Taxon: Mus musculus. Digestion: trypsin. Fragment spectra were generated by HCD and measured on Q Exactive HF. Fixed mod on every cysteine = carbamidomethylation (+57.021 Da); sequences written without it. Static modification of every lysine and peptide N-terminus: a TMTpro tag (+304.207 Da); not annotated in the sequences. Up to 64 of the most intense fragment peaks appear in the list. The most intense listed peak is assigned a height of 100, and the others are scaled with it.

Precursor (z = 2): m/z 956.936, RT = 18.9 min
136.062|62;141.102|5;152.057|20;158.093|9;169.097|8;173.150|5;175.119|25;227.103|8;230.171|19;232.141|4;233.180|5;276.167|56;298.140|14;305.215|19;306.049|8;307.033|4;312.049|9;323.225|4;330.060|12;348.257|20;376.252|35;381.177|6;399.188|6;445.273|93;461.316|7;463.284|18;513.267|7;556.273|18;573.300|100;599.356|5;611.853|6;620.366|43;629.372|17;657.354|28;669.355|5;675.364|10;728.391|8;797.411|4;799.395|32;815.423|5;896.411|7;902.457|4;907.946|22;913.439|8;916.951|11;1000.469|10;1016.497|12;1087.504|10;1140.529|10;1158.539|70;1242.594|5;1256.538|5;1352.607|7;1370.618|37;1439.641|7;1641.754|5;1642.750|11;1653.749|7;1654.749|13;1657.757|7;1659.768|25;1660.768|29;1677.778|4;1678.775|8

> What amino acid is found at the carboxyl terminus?
It is arginine (R).

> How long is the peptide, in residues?
15 residues.

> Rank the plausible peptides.
AS[+79.9663]PDASSNPEPAETR
Assignment confidence: firm, 99%

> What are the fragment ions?
175.119: y_1; 276.167: y_2; 573.300: y_5; 799.395: y_7; 913.439: y_8; 1000.469: y_9; 1087.504: y_10; 1158.539: y_11; 1370.618: y_13; 376.252: b_1; 158.093: y_1-NH3; 556.273: y_5-NH3; 896.411: y_8-NH3; 1140.529: y_11-H2O; 1256.538: y_12-NH3; 1352.607: y_13-H2O; 1439.641: y_14-H3PO4; 445.273: b_2-H3PO4; 657.354: b_4-H3PO4; 728.391: b_5-H3PO4; 815.423: b_6-H3PO4; 902.457: b_7-H3PO4; 1016.497: b_8-H3PO4; 1242.594: b_10-H3PO4; 348.257: a_1; 907.946: precursor-H3PO4^2+; 141.102: internal PA-CO; 169.097: internal PA; 227.103: internal PE; 298.140: internal EPA; 399.188: internal PAET; 305.215: tag ion

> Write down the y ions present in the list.
y1, y2, y5, y7, y8, y9, y10, y11 and y13.

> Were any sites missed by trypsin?
It has none.

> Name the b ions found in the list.
b1.